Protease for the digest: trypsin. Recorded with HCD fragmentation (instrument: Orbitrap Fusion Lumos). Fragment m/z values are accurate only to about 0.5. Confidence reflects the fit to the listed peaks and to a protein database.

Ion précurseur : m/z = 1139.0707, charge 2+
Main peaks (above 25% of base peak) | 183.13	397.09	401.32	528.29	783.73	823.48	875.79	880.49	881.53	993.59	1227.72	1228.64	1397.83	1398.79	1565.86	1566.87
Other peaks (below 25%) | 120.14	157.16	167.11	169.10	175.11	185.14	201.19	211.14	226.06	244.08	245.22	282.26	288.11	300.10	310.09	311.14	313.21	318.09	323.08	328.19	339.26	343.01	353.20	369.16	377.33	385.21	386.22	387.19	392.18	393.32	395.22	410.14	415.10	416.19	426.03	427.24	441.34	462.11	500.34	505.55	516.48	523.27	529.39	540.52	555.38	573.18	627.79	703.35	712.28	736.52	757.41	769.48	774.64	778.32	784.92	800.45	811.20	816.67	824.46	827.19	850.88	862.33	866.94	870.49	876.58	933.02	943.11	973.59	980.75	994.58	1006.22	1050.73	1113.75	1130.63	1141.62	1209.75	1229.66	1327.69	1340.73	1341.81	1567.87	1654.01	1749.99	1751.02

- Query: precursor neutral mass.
  Applying (m/z − 1.00728) × 2 yields 2276.127 Da.

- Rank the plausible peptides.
  * DDSPLPSPAGLSFIGSGYDLIR (99%)

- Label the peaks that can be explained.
  imm. F 120.14
y1-H2O+ 157.16
y1+ 175.11
y2+ 288.11
b3-H2O+ 300.10
b3+ 318.09
b4-H2O+ 397.09
y3+ 401.32
b4+ 415.10
a5+ 500.34
y4+ 516.48
b5+ 528.29
b5+ iso1 529.39
b7+ 712.28
y6+ 736.52
y15++ 783.73
y7+ 823.48
y7+ iso1 824.46
y16++ 827.19
y17++ 875.79
y8+ or b9+ 880.49
y19++ 980.75
y9+ 993.59
y9+ iso1 994.58
y11+ 1227.72
y11+ iso1 1228.64
y12+ 1340.73
y12+ iso1 1341.81
y13+ 1397.83
y13+ iso1 1398.79
y15+ 1565.86
y15+ iso1 1566.87
y17+ 1749.99
y17+ iso1 1751.02

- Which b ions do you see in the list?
  b3, b4, b5 and b7.

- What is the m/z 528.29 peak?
  Assignment for m/z 528.29: b5+, i.e. the first 5 residues (DDSPL), charge 1+.

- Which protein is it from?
  MACPF domain-containing protein (A0A913XZX3), residues 38 to 59; it is shared, with other genes numbering 2.